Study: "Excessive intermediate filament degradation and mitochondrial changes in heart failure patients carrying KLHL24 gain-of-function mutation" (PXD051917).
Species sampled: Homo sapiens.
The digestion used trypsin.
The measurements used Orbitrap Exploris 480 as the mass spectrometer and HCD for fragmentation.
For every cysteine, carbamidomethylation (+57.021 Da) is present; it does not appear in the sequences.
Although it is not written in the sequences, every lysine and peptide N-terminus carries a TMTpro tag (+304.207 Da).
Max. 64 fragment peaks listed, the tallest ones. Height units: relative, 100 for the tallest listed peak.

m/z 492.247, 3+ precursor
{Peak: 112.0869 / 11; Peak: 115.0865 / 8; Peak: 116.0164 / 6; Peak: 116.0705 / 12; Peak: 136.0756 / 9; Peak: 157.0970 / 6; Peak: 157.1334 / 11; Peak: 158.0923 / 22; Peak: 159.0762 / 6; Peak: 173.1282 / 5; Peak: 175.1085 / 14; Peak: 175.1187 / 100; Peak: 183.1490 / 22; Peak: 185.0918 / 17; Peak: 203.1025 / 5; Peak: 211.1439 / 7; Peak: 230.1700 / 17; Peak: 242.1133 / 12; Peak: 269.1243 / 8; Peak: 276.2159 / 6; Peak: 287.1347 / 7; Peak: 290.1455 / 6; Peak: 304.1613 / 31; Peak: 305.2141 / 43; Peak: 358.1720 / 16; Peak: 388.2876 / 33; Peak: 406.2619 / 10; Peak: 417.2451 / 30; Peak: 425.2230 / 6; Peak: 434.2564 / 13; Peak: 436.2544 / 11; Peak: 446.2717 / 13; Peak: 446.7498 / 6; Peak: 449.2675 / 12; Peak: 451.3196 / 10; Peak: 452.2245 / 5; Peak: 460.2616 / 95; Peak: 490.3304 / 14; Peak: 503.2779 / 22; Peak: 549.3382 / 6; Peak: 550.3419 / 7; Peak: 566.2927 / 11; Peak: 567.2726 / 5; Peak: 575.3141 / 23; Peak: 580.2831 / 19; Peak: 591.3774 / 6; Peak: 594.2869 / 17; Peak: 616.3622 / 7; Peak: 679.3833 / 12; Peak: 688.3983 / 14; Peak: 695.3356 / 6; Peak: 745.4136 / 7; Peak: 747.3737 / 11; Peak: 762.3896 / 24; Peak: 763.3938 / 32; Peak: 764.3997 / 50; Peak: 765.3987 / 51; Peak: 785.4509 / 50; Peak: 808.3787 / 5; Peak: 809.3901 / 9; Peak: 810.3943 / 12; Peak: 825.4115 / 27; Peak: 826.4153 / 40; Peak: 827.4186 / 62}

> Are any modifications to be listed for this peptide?
None.

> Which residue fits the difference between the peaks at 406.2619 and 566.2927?
The separation is 160.0308, consistent with cysteine (C) with carbamidomethylation at residue mass 160.0306.

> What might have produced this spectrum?
TCESLGAGGYR
P(correct): 0.99
Alternative assignments: none close

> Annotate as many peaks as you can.
m/z 112.09: immonium R-NH3
m/z 136.08: immonium Y
m/z 158.09: y1-NH3+
m/z 175.12: y1+
m/z 305.21: tag ion
m/z 406.26: b1+
m/z 452.22: y4+
m/z 566.29: b2+
m/z 580.28: y6+
m/z 695.34: b3+
m/z 762.39: y8-H2O+